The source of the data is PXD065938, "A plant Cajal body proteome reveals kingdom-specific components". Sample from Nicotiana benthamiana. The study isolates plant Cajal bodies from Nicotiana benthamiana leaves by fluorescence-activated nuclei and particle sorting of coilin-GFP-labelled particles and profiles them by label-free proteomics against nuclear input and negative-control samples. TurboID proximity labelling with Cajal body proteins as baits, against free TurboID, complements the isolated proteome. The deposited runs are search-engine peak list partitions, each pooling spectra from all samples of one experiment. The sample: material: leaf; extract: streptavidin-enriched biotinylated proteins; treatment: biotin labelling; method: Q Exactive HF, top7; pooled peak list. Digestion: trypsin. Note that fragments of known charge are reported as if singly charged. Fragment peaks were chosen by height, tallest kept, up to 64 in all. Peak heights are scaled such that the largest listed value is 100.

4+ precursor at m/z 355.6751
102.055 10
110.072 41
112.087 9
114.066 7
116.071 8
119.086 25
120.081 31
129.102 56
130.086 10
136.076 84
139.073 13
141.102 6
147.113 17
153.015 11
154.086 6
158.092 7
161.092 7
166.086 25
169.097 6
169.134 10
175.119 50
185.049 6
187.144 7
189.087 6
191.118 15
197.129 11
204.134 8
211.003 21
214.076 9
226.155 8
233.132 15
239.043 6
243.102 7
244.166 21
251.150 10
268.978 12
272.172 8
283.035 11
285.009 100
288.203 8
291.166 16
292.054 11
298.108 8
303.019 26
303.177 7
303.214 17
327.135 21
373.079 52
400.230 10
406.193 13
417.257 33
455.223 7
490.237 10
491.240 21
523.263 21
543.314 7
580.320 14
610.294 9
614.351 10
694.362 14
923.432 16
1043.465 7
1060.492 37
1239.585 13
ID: VM[Oxidation]LHNDNYNKR
Estimated confidence: confident
Modifications: oxidation on M2
Chemical formula: C59H94N20O19S
Precursor mass error: -0.8 ppm
Matched intensity: 30%
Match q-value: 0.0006
Source protein: Uncharacterized protein LOC104214399 (LOC104214399, A0A1U7VKI7)
Residues: 84-94
Neutral mass: 1418.671 Da
Residues the ladder does not order: V1-L3, N5-D6
Matched peaks:
y1 +R 175.119
y2 +K 303.214
y3 +N 417.257
y4 +Y 580.320
y5 +N 694.362
y7 +ND 923.432
y8 +H 1060.492
y1-NH3 158.092
y3-NH3 400.230
y8-NH3 1043.465
Imm-H 110.072
Imm-R-NH3 112.087
Imm-Y 136.076